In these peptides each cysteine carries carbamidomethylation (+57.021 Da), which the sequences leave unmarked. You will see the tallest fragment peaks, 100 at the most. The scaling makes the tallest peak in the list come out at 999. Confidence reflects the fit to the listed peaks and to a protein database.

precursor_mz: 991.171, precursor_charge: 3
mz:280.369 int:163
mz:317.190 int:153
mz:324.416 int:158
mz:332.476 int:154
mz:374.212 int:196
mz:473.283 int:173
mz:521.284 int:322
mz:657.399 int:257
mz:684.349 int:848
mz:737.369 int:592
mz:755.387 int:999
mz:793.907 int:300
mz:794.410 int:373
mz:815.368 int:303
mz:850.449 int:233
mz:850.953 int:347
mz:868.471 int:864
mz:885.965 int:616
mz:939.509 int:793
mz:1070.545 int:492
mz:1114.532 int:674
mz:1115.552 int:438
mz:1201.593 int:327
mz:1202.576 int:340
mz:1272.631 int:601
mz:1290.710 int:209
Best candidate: QDWQSGIWLPVYLLAMMAIAYFGAAR, highly likely
Modified residues: none | Elemental formula: C141H207N33O34S2 | Theoretical neutral mass: 2970.4925 Da | Bonds covered: 12 of 25 | Protein match: Aspartate-proton symporter (yveA1, A0A0D8FWH4) | Protein positions: 457-482 | Organism: Ferrimicrobium acidiphilum | Measured neutral mass: 2970.491 Da
Explained peaks: y3+ 317.190 | y4+ 374.212 | y5+ 521.284 | y6+ 684.349 | y7+ 755.387 | y8+ 868.471 | y9+ 939.509 | y10+ 1070.545 | y11+ 1201.593 | y12+ 1272.631 | b7+ 815.368 | b9+ 1114.532 | internal-PVYLLA 657.399

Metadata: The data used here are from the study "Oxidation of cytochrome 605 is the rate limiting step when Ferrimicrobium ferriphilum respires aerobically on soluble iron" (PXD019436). Sample source (organism): Ferrimicrobium acidiphilum DSM 19497. The sample: strain: DSM 19497; material: cells. Proteolytic enzyme: trypsin. How were the spectra acquired? On Orbitrap Fusion, using HCD.